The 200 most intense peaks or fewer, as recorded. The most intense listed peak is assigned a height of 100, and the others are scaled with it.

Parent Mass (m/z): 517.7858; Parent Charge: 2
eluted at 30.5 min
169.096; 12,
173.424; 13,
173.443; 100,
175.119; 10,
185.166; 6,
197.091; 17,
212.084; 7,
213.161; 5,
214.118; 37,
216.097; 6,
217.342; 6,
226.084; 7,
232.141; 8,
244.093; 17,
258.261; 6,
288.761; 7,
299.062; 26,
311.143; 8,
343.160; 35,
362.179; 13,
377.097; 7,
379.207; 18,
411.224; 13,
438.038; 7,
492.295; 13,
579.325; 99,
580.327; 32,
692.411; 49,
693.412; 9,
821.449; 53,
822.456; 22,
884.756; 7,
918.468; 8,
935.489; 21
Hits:
- VNEISLFGR | high
Modified residues: none
Molecular formula: C46H75N13O14
Calculated monoisotopic mass: 1033.5556 Da
Error: +1.4 ppm
Bonds covered: 8 of 8
Species: Clostridioides difficile
Measured neutral mass: 1033.557 Da
Residues whose order the peaks leave open: none
Peak labels: 175.119 -> y1, 232.141 -> y2, 379.207 -> y3, 492.295 -> y4, 579.325 -> y5, 692.411 -> y6, 821.449 -> y7, 411.224 -> y7++, 935.489 -> y8, 214.118 -> b2, 343.160 -> b3, 362.179 -> y3-NH3, 918.468 -> y8-NH3, 197.091 -> b2-NH3, 216.097 -> internal NE-CO, 226.084 -> internal NE-H2O, 244.093 -> internal NE, 580.327 -> y5 M+1, 693.412 -> y6 M+1, 822.456 -> y7 M+1

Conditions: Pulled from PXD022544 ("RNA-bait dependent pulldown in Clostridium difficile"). The sample material stems from Clostridioides difficile 630. Sample conditions: strain: 630; material: cell lysate; extract: RNA-bait pull-down eluate (streptavidin beads). Digested with trypsin. For these measurements the instrument was Orbitrap Fusion and fragmentation was done by HCD.